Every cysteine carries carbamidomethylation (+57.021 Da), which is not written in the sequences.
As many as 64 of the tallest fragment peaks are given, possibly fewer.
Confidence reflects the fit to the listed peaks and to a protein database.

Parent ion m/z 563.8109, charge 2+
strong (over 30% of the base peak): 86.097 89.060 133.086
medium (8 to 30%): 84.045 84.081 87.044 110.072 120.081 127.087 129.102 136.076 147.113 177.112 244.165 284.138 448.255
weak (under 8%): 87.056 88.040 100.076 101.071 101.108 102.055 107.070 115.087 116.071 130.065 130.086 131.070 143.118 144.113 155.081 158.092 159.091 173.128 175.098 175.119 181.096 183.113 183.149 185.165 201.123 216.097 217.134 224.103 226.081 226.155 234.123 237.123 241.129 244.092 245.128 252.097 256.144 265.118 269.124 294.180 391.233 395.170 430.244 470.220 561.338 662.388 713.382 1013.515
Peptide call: ISTYTIGPFK (confident, 99%)
Mods: none; Elemental formula: C54H83N11O15; Calculated monoisotopic mass: 1125.6070 Da; Precursor mass error: +0.2 ppm; Neutral mass: 1125.607 Da; Residues whose order the peaks leave open: I1-S2, T3-Y4
Peak annotations:
84.081	imm(K-NH3)
86.097	imm(L/I)
101.108	imm(K)
120.081	imm(F)
129.102	y1-H2O
130.086	y1-NH3
136.076	imm(Y)
147.113	y1
173.128	a2
183.113	b2-H2O
201.123	b2
294.180	y2
391.233	y3
430.244	y4-H2O
448.255	y4
561.338	y5
662.388	y6

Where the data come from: Digested with trypsin. The method of fragmentation was HCD.